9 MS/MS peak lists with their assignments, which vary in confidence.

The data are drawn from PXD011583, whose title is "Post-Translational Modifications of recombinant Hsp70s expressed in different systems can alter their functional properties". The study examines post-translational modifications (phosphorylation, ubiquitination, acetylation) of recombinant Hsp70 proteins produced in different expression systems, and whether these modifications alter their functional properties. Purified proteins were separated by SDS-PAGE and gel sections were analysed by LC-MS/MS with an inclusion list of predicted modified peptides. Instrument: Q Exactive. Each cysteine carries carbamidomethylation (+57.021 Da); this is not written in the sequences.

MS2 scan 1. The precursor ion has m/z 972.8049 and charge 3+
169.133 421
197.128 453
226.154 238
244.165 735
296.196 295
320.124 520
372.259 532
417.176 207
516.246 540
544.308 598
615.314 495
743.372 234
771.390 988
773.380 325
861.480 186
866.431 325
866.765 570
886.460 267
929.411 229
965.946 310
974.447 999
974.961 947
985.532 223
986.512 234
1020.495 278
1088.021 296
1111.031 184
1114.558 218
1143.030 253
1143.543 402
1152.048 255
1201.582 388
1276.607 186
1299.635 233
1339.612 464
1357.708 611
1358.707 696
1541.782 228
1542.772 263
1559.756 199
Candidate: unidentified

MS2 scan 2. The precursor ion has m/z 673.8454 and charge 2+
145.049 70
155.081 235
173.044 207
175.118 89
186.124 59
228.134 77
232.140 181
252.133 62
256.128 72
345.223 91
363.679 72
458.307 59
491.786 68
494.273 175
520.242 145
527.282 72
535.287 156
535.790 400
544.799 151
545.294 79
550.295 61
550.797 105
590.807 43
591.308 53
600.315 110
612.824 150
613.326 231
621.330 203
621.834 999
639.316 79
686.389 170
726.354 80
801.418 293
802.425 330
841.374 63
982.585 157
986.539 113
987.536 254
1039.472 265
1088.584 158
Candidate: none found

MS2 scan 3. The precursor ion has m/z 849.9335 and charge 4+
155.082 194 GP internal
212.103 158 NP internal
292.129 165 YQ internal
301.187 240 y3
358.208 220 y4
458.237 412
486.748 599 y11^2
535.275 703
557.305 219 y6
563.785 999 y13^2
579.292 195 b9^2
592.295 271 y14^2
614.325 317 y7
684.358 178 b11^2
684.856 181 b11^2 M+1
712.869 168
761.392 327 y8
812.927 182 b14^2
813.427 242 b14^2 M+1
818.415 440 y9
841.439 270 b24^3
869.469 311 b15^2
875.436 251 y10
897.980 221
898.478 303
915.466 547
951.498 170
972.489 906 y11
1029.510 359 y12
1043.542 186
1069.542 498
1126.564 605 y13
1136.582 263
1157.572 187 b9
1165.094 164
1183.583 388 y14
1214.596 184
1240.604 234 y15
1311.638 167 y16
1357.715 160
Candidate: RKELEQVCNPIISGLYQGAGGPGPGGFGAQGPKG (firm, 99%)

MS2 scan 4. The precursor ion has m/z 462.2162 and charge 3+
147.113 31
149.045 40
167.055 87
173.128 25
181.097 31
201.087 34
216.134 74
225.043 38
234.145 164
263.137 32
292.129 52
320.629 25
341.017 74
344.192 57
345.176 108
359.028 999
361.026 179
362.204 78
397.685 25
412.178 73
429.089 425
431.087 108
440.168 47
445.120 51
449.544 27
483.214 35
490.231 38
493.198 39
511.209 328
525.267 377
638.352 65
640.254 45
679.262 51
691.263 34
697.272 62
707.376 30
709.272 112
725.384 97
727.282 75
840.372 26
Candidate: not identified

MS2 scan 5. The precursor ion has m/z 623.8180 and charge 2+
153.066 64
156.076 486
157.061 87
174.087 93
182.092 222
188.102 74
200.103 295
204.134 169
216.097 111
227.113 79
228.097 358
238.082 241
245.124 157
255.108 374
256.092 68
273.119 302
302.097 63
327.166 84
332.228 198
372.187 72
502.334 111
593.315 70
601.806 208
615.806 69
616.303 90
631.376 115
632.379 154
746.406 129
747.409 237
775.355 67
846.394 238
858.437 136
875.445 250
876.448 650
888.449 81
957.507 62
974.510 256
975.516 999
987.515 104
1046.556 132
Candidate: unknown

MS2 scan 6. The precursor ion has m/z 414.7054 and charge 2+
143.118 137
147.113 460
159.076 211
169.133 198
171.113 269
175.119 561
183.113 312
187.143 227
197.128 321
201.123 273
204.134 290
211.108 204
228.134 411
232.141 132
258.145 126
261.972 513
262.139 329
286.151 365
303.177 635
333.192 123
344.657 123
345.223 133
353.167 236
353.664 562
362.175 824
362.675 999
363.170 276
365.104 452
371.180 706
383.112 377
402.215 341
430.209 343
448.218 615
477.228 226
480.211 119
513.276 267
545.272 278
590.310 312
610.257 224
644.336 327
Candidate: unidentified

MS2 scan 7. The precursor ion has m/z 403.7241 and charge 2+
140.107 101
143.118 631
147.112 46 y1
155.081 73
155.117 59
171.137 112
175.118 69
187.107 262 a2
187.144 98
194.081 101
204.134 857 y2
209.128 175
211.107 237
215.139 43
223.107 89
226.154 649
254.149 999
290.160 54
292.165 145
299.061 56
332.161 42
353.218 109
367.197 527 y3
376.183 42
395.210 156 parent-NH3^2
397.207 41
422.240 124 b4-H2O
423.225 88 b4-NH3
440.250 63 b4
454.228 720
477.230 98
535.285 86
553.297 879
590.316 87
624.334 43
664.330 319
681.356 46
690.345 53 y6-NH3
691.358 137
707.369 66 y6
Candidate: VN(+0.98)KPYGK (firm, 99%)

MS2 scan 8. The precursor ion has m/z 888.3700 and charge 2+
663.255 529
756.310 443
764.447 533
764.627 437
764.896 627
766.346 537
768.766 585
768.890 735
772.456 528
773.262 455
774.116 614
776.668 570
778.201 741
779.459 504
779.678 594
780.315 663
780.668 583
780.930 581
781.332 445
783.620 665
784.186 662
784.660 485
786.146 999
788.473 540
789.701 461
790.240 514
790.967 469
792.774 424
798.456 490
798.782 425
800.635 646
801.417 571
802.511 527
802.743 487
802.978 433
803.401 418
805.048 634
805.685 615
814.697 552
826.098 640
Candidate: not identified

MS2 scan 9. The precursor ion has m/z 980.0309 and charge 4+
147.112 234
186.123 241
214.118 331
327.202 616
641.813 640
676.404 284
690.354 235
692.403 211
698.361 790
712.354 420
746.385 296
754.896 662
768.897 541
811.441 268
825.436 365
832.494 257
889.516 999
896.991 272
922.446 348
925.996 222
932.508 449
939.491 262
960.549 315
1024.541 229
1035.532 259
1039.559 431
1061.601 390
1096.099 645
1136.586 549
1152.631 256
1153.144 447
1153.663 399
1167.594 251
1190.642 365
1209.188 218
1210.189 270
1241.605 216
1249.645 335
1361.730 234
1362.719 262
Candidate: no confident match